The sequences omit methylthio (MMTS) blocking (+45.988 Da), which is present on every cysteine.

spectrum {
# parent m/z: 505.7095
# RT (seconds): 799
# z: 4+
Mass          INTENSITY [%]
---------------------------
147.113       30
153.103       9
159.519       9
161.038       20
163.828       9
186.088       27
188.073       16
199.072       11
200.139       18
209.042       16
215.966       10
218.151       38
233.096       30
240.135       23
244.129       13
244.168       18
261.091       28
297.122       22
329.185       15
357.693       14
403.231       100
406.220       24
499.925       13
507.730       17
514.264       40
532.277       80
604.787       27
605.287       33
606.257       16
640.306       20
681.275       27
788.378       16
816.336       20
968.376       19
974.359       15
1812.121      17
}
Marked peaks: y1 (147.113); b3-H2O++ (186.088); y2-H2O (200.139); y2 (218.151); a2 (233.096); int(KD) (244.129); b2 (261.091); y3-NH3 (329.185); y4 (403.231); y5-H2O (514.264); y5 (532.277); y11++ (606.257); y6 (681.275); y15++ (816.336); y9 (968.376)
Putative IDs:
1. MEKDSAM(+15.99)DKADTCEGQAK (98%)
Calculated mass: 2018.8053 Da; Precursor mass error: +1.8 ppm; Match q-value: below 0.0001; Source protein: Tropomyosin-1 isoform X1 (LOC103507752, A0A1S4EA30); Protein positions: 13-30; Organism: Diaphorina citri; Precursor neutral mass: 2018.809 Da

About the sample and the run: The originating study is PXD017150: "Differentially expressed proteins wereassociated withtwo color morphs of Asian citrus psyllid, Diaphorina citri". Organism(s): Diaphorina citri. The study compares protein profiles of blue and non-blue (gray and yellow) color morphs of the Asian citrus psyllid, which differ in flight capacity and in how efficiently they transmit the Huanglongbing-associated bacterium. It also asks how infection with that bacterium changes the abundance of immunity-related proteins in each morph. Digested with trypsin. Source instrument: Q Exactive.